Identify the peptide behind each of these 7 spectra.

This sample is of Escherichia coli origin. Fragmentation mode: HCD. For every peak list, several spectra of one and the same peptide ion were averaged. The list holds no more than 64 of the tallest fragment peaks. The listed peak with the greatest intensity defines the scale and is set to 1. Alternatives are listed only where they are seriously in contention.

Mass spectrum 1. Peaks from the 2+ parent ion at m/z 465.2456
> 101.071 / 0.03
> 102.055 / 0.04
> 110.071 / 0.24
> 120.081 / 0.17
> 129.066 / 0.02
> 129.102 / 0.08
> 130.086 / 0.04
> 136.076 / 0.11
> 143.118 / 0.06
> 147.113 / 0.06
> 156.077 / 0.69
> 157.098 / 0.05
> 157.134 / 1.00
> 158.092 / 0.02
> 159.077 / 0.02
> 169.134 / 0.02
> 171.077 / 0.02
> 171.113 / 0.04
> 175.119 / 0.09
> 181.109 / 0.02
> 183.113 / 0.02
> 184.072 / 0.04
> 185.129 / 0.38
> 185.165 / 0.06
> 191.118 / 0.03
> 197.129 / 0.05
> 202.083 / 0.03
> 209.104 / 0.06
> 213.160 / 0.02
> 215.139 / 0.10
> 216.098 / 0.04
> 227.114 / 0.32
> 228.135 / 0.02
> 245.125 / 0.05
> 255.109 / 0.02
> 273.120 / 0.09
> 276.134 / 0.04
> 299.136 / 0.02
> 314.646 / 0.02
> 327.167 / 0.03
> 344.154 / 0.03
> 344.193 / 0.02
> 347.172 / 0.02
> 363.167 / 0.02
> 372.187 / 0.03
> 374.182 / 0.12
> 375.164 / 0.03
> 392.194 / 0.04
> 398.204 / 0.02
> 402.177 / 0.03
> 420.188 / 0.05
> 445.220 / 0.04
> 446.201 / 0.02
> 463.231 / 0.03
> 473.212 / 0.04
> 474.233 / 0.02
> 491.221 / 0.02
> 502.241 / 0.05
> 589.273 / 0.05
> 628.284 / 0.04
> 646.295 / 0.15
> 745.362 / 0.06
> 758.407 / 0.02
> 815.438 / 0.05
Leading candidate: AIVGSGAFAH
Confidence in the match: very high, 99%
Lower-ranked matches: -
Mods: none; Bond coverage: 8 of 9; Protein: 2-isopropylmalate synthase (leuA, P09151)
Annotation:
* 156.077 = y1 +H
* 227.114 = y2 +A
* 374.182 = y3 +F
* 445.220 = y4 +A
* 502.241 = y5 +G
* 589.273 = y6 +S
* 646.295 = y7 +G
* 745.362 = y8 +V
* 185.129 = b2 +AI
* 209.104 = y2-H2O
* 628.284 = y7-H2O
* 314.646 = y7-H2O²⁺
* 157.134 = a2
* 101.071 = internal GA-CO
* 129.066 = internal GA
* 129.102 = internal VG-CO
* 157.098 = internal VG
* 184.072 = internal GSG-H2O
* 185.165 = internal IV-CO
* 202.083 = internal GSG
* 213.160 = internal IV
* 216.098 = internal SGA
* 273.120 = internal GSGA
* 276.134 = internal GAF
* 347.172 = internal GAFA
* 363.167 = internal SGAF
* 110.071 = immonium H
* 120.081 = immonium F

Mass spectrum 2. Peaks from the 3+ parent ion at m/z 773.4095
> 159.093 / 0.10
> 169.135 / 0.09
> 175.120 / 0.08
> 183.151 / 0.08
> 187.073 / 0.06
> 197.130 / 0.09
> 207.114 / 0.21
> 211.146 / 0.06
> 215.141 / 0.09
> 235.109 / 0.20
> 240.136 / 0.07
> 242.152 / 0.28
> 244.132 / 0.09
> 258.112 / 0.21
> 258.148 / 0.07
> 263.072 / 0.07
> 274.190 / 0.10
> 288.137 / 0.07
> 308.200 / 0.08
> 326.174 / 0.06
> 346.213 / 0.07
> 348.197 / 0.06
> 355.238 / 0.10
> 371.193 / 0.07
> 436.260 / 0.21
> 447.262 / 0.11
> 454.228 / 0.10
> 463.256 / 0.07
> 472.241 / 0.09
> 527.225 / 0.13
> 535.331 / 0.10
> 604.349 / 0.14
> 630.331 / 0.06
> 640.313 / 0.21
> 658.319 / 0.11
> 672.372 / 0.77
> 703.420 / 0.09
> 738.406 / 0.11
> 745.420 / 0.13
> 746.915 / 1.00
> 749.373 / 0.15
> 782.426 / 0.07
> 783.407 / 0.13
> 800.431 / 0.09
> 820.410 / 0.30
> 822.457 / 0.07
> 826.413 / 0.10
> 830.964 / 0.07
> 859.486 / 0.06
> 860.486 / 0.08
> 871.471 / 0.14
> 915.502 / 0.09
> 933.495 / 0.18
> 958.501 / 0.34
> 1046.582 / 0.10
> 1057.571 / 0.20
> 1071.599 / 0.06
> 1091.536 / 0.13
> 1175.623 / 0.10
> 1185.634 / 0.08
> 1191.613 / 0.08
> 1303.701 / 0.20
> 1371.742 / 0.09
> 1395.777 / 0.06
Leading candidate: AGEITWPAPPIQVSAQPQTAQK
Confidence in the match: very high, 99%
Lower-ranked matches: -
Mods: none; Bond coverage: 15 of 21
Annotation:
* 346.213 = y3 +AQK
* 447.262 = y4 +T
* 672.372 = y6 +PQ
* 800.431 = y7 +Q
* 871.471 = y8 +A
* 958.501 = y9 +S
* 1057.571 = y10 +V
* 1185.634 = y11 +Q
* 1395.777 = y13 +PI
* 746.915 = y14²⁺ +P
* 782.426 = y15²⁺ +A
* 830.964 = y16²⁺ +P
* 258.112 = b3 +AGE
* 371.193 = b4 +I
* 472.241 = b5 +T
* 658.319 = b6 +W
* 826.413 = b8 +PA
* 258.148 = y2-NH3
* 783.407 = y7-NH3
* 738.406 = y14-NH3²⁺
* 822.457 = y16-NH3²⁺
* 915.502 = y17-NH3²⁺
* 454.228 = b5-H2O
* 640.313 = b6-H2O
* 630.331 = a6
* 183.151 = internal PI-CO
* 187.073 = internal GE
* 197.130 = internal IT-H2O
* 211.146 = internal PI
* 215.141 = internal IT
* 242.152 = internal IQ
* 288.137 = internal TW
* 308.200 = internal PPI
* 436.260 = internal PPIQ
* 535.331 = internal PPIQV
* 604.349 = internal PAPPIQ
* 159.093 = immonium W

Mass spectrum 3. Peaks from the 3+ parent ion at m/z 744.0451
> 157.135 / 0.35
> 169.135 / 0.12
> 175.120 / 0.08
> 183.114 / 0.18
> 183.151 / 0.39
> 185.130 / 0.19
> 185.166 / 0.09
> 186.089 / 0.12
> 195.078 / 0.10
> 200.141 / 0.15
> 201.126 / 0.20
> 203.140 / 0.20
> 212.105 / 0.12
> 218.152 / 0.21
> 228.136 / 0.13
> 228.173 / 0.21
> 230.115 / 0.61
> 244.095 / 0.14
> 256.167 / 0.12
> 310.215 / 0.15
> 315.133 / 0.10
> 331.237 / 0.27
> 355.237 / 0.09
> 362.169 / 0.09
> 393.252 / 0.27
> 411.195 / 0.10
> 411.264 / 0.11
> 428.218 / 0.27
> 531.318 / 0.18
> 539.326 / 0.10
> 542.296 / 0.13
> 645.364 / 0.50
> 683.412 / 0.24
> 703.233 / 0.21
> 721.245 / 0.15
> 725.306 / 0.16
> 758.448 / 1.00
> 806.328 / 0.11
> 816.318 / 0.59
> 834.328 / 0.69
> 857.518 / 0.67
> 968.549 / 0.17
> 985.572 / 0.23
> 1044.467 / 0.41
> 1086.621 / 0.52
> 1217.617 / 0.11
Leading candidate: AGTGC[+57.0215]GGC[+57.0215]IPLVTQ[+0.9840]VLNAELAK
Confidence in the match: high, 90%
Lower-ranked matches: -
Mods: carbamidomethylation on C5, carbamidomethylation on C8 and deamidation on Q14; Bond coverage: 10 of 21; Protein: Nitrite reductase (NADH) large subunit (nirB, P08201)
Annotation:
* 218.152 = y2 +AK
* 331.237 = y3 +L
* 531.318 = y5 +AE
* 645.364 = y6 +N
* 758.448 = y7 +L
* 857.518 = y8 +V
* 230.115 = b3 +AGT
* 721.245 = b8
* 834.328 = b9 +I
* 1044.467 = b11 +PL
* 200.141 = y2-H2O
* 201.126 = y2-NH3
* 968.549 = y9-H2O
* 212.105 = b3-H2O
* 703.233 = b8-H2O
* 816.318 = b9-H2O
* 806.328 = a9
* 157.135 = internal LA-CO
* 185.130 = internal LA
* 186.089 = internal NA
* 228.136 = internal LN
* 310.215 = internal PLV
* 315.133 = internal NAE
* 411.264 = internal PLVT
* 428.218 = internal LNAE

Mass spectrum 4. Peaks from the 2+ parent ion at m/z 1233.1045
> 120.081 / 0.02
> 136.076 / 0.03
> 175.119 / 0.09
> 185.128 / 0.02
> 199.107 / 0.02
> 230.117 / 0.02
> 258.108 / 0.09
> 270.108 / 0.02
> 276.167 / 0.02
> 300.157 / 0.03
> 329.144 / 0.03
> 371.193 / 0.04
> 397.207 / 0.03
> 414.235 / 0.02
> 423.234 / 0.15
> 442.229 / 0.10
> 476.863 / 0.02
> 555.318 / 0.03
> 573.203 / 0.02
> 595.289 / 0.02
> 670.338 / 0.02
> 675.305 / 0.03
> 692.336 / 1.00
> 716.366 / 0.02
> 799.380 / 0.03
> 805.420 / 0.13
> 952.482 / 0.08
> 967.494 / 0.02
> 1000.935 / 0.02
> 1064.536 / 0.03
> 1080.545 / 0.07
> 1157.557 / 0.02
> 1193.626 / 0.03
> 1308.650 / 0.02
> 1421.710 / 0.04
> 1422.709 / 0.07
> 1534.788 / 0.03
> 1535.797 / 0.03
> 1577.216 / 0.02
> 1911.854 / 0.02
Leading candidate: ADAALLDEMINN[+0.9840]IQFIPGDFTR
Confidence in the match: very high, 98%
Lower-ranked matches: -
Mods: deamidation on N12; Bond coverage: 18 of 21; Protein: ECA polysaccharide chain length modulation protein (wzzE, P0AG00)
Annotation:
* 175.119 = y1 +R
* 276.167 = y2 +T
* 423.234 = y3 +F
* 595.289 = y5 +GD
* 692.336 = y6 +P
* 805.420 = y7 +I
* 952.482 = y8 +F
* 1080.545 = y9 +Q
* 1193.626 = y10 +I
* 1308.650 = y11 +N[+0.9840]
* 1422.709 = y12 +N
* 1535.797 = y13 +I
* 258.108 = b3 +ADA
* 329.144 = b4 +A
* 442.229 = b5 +L
* 555.318 = b6 +L
* 670.338 = b7 +D
* 799.380 = b8 +E
* 1157.557 = b11 +MIN
* 675.305 = y6-NH3
* 230.117 = a3
* 414.235 = a5
* 185.128 = internal AL
* 270.108 = internal PGD
* 371.193 = internal DAAL
* 120.081 = immonium F

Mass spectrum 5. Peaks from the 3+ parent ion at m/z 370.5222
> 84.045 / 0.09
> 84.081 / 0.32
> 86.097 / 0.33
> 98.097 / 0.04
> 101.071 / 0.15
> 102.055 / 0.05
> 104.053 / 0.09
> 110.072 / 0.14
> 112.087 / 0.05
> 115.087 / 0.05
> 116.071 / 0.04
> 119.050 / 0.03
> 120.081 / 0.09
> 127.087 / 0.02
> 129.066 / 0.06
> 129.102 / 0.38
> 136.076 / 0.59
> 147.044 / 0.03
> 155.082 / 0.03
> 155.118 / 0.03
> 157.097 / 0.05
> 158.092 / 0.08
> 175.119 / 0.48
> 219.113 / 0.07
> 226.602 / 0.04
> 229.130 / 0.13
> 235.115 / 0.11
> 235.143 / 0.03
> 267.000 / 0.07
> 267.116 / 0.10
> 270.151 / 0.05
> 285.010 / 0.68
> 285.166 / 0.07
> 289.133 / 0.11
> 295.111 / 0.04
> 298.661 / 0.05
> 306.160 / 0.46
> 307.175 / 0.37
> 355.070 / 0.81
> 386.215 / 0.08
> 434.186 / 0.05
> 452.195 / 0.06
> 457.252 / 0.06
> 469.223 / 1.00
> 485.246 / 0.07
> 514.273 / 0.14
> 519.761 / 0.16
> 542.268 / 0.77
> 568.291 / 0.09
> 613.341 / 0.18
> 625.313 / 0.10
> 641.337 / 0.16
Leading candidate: AGREAGVYMR
Confidence in the match: very high, 99%
Lower-ranked matches: -
Mods: none; Bond coverage: 8 of 9; Protein: Large ribosomal subunit protein uL10 (rplJ, P0A7J3)
Annotation:
* 175.119 = y1 +R
* 306.160 = y2 +M
* 469.223 = y3 +Y
* 235.115 = y3²⁺
* 568.291 = y4 +V
* 625.313 = y5 +G
* 519.761 = y9²⁺
* 129.066 = b2 +AG
* 285.166 = b3 +R
* 485.246 = b5 +EA
* 542.268 = b6 +G
* 641.337 = b7 +V
* 158.092 = y1-NH3
* 289.133 = y2-NH3
* 452.195 = y3-NH3
* 226.602 = y3-NH3²⁺
* 101.071 = a2
* 457.252 = a5
* 514.273 = a6
* 613.341 = a7
* 129.102 = internal GV-CO
* 157.097 = internal GV
* 267.116 = internal YM-CO
* 295.111 = internal YM
* 84.045 = immonium E-H2O
* 102.055 = immonium E
* 104.053 = immonium M
* 112.087 = immonium R-NH3
* 136.076 = immonium Y

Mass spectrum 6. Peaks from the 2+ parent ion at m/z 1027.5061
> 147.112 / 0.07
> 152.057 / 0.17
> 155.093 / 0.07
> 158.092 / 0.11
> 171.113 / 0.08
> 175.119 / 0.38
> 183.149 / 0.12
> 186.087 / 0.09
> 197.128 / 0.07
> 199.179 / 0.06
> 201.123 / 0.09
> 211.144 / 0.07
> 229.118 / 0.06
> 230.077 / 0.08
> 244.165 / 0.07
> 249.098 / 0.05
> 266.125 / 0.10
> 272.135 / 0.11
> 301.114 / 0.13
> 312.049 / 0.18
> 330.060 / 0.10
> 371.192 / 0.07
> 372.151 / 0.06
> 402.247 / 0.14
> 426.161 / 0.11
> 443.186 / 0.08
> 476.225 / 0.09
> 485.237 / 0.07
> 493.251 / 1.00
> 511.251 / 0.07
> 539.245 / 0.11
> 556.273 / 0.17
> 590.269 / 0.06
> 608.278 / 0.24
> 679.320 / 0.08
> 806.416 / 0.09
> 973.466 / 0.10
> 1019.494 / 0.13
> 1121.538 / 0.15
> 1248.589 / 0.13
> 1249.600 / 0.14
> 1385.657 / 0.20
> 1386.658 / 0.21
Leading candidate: AAIDNAIHQAQELAN[+0.9840]GFNR
Confidence in the match: very high, 98%
Lower-ranked matches: -
Mods: deamidation on N15; Bond coverage: 9 of 18
Annotation:
* 175.119 = y1 +R
* 493.251 = y4 +GFN
* 608.278 = y5 +N[+0.9840]
* 679.320 = y6 +A
* 1248.589 = y11
* 1385.657 = y12 +H
* 371.192 = b4
* 485.237 = b5 +N
* 556.273 = b6 +A
* 806.416 = b8 +IH
* 158.092 = y1-NH3
* 272.135 = y2-NH3
* 476.225 = y4-NH3
* 539.245 = b6-NH3
* 186.087 = internal NA
* 201.123 = internal ID-CO
* 229.118 = internal ID
* 230.077 = internal DN
* 266.125 = internal HQ
* 301.114 = internal DNA
* 1249.600 = y11+i
* 1386.658 = y12+i

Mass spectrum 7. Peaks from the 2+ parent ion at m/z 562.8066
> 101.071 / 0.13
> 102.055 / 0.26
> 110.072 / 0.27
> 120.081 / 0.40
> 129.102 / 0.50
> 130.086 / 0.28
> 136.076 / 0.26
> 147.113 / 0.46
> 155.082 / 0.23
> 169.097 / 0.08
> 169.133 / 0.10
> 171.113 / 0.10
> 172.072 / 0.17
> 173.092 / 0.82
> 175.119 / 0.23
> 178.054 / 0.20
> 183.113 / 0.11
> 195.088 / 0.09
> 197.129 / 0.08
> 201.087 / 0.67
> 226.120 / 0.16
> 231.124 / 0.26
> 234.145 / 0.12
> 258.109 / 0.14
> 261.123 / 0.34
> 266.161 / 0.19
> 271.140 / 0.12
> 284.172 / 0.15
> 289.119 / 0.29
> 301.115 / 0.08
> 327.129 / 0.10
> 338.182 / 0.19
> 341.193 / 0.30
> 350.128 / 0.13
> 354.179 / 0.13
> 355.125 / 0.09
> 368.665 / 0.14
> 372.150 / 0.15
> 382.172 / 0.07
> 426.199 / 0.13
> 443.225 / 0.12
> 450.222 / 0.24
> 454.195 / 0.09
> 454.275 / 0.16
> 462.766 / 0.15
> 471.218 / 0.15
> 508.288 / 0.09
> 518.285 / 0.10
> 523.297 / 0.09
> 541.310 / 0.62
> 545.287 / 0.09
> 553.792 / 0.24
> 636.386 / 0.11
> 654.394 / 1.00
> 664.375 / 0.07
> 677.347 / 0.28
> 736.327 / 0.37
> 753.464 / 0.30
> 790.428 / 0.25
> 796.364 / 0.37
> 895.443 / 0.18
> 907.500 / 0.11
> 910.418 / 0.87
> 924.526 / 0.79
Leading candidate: AEGNVLSIGHK
Confidence in the match: very high, 99%
Lower-ranked matches: -
Mods: none; Bond coverage: 9 of 10
Annotation:
* 147.113 = y1 +K
* 284.172 = y2 +H
* 341.193 = y3 +G
* 454.275 = y4 +I
* 541.310 = y5 +S
* 654.394 = y6 +L
* 753.464 = y7 +V
* 924.526 = y9 +GN
* 462.766 = y9²⁺
* 201.087 = b2 +AE
* 258.109 = b3 +G
* 372.150 = b4 +N
* 471.218 = b5 +V
* 129.102 = y1-H2O
* 130.086 = y1-NH3
* 266.161 = y2-H2O
* 523.297 = y5-H2O
* 636.386 = y6-H2O
* 907.500 = y9-NH3
* 518.285 = y10-H2O²⁺
* 355.125 = b4-NH3
* 454.195 = b5-NH3
* 173.092 = a2
* 443.225 = a5
* 171.113 = internal IG
* 172.072 = internal GN
* 195.088 = internal GH
* 271.140 = internal GNV
* 301.115 = internal EGN
* 102.055 = immonium E
* 110.072 = immonium H